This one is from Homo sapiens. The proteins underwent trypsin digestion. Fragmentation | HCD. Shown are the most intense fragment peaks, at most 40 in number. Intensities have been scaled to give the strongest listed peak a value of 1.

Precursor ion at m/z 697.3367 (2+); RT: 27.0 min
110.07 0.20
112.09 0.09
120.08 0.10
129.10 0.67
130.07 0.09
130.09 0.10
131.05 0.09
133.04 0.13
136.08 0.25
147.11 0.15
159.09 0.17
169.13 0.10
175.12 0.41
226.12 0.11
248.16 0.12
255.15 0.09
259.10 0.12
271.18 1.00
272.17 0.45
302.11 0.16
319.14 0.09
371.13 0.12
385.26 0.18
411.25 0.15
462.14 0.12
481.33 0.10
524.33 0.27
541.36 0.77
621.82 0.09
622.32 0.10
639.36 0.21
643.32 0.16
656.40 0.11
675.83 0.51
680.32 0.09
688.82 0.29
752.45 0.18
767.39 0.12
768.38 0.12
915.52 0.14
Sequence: (carb)-SGNC(cam)YLDIRPR (0.99)
PTMs: carbamylation on the N-terminus and carbamidomethylation on C4
Elemental formula: C57H92N20O19S
Calculated monoisotopic mass: 1392.6568 Da
Precursor error: +1.4 ppm
Cleavages seen: 6 of 10
Protein match: Fibrillin-1 (FBN1, P35555)
Position in protein: 1531-1541
Protein's organism: Homo sapiens
Precursor neutral mass: 1392.659 Da
Order taken from the database: G2-N3, Y5-D7, I8-R9
Peak identities: 112.09 -> Imm-R-NH3 | 131.05 -> b1 | 133.04 -> Imm-C(cam) | 136.08 -> Imm-Y | 175.12 -> y1 | 255.15 -> y2-NH3 | 272.17 -> y2 | 302.11 -> b3 | 411.25 -> y3-NH3 | 462.14 -> b4 | 524.33 -> y4-NH3 | 541.36 -> y4 | 639.36 -> y5-NH3 | 688.82 -> prec-NH3 2+ | 752.45 -> y6-NH3 | 915.52 -> y7-NH3